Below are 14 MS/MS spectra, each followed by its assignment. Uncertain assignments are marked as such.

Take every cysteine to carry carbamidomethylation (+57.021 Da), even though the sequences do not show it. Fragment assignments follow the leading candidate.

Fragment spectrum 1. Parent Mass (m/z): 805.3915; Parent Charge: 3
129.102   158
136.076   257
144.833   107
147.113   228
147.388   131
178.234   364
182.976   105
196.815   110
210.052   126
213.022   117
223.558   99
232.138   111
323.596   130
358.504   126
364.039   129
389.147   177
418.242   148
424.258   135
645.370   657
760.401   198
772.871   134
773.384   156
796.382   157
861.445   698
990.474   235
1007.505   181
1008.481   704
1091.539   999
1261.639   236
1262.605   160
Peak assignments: no assignments
Best match: none found

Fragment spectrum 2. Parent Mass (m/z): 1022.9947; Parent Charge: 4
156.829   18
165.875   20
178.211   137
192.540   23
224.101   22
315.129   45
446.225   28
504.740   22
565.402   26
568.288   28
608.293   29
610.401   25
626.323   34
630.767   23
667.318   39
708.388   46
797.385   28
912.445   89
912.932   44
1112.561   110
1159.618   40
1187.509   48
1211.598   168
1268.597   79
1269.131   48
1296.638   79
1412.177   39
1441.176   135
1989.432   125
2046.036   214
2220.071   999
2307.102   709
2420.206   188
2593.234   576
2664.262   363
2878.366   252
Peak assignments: 1159.62 = y10 | 608.29 = y16 3+ | 2220.07 = y20 | 2307.10 = y21 | 2420.21 = y22 | 1296.64 = y24 2+ | 2878.37 = y28 | 446.23 = b5 | 1211.60 = b12 | 708.39 = y6-NH3 | 626.32 = b7-H2O | 315.13 = int. AAGD | 568.29 = int. PWNAV | 667.32 = int. PTPWNA
Best match: LSSSAPTPWNAVGSAAGDLSPTAQSMTTQDSFSIPAERPR
Probability correct: 60%

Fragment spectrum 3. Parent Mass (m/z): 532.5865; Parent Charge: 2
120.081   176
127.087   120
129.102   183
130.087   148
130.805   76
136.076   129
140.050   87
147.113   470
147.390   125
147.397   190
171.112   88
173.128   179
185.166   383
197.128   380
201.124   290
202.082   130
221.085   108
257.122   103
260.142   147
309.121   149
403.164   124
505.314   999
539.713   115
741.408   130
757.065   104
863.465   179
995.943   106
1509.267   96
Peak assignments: no assignments
Best match: unidentified

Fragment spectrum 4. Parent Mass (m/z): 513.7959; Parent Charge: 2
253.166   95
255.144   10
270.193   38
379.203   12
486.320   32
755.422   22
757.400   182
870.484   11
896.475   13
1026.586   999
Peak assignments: 757.40 = y7 | 379.20 = y7 2+ | 270.19 = b2 | 755.42 = b7 | 255.14 = y2-NH3 | 896.48 = y8-NH3 | 253.17 = b2-NH3 | 1026.59 = parent
Best match: LRPFPSGPR
Probability correct: 90%

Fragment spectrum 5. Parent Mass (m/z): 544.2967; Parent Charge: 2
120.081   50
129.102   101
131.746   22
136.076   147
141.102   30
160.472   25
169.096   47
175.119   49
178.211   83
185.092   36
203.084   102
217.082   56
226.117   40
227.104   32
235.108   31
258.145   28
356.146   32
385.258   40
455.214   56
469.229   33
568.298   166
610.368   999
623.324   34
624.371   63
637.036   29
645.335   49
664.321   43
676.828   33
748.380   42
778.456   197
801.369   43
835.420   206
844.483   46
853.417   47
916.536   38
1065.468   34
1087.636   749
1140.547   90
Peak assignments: no assignments
Best match: unassigned

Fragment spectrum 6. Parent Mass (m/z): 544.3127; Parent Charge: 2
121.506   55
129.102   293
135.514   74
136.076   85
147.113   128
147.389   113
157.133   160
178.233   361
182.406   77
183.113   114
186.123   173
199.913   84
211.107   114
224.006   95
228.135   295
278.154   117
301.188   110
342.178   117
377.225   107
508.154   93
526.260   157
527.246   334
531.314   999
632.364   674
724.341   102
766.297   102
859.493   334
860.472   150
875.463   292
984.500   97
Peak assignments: no assignments
Best match: none found

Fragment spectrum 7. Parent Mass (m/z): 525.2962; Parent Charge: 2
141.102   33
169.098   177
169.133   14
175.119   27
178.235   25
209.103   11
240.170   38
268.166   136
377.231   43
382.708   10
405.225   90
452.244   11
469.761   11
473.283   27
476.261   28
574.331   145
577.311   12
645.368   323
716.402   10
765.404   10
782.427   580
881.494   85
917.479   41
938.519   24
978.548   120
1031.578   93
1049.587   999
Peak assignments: no assignments
Best match: no peptide assigned

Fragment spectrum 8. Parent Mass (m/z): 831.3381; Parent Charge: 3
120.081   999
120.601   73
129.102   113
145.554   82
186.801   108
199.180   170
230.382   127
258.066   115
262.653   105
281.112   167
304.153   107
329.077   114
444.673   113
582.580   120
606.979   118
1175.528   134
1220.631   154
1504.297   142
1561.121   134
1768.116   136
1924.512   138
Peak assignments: no assignments
Best match: none found

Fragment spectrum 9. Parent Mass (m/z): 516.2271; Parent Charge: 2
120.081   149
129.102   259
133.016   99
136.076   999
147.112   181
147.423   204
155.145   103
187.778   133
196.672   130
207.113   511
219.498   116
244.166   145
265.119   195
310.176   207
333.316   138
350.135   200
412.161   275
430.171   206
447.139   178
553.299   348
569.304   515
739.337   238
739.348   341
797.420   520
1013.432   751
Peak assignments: 147.11 = y1 | 310.18 = y2 | 739.34 = y5 | 430.17 = b3 | 129.10 = y1-H2O | 412.16 = b3-H2O | 265.12 = a2 | 136.08 = Imm-Y
Best match: EYHYEYK
Probability correct: 65%

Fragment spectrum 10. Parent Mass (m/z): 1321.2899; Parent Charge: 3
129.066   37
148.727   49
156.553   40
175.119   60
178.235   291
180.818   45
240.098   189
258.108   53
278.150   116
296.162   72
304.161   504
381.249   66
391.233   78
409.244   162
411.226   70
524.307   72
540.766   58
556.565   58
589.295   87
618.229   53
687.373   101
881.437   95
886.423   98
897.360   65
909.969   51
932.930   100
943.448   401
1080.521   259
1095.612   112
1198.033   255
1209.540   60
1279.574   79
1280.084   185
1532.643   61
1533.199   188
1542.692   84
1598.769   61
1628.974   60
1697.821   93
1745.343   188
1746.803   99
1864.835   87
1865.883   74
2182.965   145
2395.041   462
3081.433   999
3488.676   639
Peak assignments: 175.12 = y1 | 304.16 = y2 | 589.30 = y5 | 886.42 = y8 | 943.45 = y9 | 1080.52 = y10 | 540.77 = y10 2+ | 1209.54 = y11 | 1864.84 = y17 | 932.93 = y17 2+ | 2182.97 = y20 | 2395.04 = y22 | 1198.03 = y22 2+ | 1279.57 = y23 2+ | 3081.43 = y28 | 1745.34 = y32 2+ | 258.11 = b2 | 881.44 = b8 | 240.10 = b2-H2O | 278.15 = int. PPT-H2O | 296.16 = int. PPT | 409.24 = int. PPTI | 411.23 = int. PIAE | 524.31 = int. PIAEL | 687.37 = int. PIAELY | 1280.08 = y23 2+ iso1
Best match: EQTNPPTIPIAELYPDGNFPEGQIMEHGPAEGIDER
Probability correct: 90%

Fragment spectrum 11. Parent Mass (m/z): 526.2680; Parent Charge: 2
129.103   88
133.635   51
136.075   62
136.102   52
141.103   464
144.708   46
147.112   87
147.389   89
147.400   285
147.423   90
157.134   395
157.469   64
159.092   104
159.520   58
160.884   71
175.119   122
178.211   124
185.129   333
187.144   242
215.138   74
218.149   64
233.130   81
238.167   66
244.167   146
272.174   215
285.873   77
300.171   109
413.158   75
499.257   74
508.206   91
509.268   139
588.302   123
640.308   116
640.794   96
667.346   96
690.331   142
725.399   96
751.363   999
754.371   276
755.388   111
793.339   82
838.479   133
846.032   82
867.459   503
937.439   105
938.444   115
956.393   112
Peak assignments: no assignments
Best match: not identified

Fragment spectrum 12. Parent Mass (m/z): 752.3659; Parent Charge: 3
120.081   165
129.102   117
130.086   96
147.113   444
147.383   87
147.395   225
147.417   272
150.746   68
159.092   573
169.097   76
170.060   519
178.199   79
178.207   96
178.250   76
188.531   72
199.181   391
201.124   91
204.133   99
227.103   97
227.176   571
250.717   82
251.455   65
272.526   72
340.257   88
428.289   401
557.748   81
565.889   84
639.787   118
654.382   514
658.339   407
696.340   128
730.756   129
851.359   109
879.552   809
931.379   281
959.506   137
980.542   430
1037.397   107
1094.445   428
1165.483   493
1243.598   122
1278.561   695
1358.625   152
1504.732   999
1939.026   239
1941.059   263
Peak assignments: no assignments
Best match: not identified

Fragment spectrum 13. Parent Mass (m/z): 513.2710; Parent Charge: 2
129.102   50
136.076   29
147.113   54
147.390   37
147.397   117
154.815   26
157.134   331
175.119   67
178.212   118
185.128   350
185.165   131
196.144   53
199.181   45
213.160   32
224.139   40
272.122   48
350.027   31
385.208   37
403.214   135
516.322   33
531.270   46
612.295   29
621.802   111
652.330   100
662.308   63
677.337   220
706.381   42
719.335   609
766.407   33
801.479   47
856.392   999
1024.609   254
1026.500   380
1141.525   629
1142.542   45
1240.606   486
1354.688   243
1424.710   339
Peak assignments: no assignments
Best match: no peptide assigned

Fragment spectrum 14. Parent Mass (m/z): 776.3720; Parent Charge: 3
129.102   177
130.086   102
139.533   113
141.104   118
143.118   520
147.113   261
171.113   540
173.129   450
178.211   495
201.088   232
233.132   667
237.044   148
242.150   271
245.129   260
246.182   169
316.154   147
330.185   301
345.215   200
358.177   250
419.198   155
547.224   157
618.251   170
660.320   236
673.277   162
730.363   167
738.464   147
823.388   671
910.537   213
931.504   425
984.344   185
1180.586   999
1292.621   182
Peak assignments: no assignments
Best match: unknown

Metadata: The study's record names Spodoptera frugiperda and Trichoplusia ni. The protease here was trypsin. The peak lists were processed by MaxQuant, which moves fragments of known charge to their 1+ m/z.